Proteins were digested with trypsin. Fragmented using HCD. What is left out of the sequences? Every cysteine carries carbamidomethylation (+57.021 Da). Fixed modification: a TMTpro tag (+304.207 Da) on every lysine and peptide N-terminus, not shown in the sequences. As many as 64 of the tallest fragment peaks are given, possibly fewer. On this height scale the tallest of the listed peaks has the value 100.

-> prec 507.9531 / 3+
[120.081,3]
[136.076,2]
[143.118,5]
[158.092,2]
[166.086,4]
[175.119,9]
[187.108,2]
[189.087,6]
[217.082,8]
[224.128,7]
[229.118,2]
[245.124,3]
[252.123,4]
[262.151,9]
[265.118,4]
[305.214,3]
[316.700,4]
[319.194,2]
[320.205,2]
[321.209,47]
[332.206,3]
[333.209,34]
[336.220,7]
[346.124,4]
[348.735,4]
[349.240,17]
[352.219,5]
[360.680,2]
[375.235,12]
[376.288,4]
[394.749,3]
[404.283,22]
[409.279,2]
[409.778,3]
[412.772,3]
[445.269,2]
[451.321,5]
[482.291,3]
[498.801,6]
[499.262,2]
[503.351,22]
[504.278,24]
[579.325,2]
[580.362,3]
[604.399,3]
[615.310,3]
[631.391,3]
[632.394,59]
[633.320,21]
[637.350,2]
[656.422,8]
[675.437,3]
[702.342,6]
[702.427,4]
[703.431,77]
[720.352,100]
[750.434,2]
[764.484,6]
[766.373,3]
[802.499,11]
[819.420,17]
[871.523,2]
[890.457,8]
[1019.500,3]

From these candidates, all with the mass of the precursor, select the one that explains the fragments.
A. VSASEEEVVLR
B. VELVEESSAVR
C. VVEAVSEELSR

Answer C: VVEAVSEELSR.

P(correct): 99%
Matched peaks: 158.09 = y1-NH3; 175.12 = y1; 187.11 = internal VS; 189.09 = internal SE-CO; 217.08 = internal SE; 229.12 = internal VE; 245.12 = y2-NH3; 262.15 = y2; 305.21 = cleaved tag; 346.12 = internal SEE; 360.68 = y6++; 375.24 = y3; 376.29 = a1; 404.28 = b1; 503.35 = b2; 504.28 = y4; 604.40 = a3; 615.31 = y5-H2O; 632.39 = b3; 633.32 = y5; 675.44 = a4; 702.34 = y6-H2O; 703.43 = b4; 720.35 = y6; 802.50 = b5; 819.42 = y7; 871.52 = b6-H2O; 890.46 = y8; 1019.50 = y9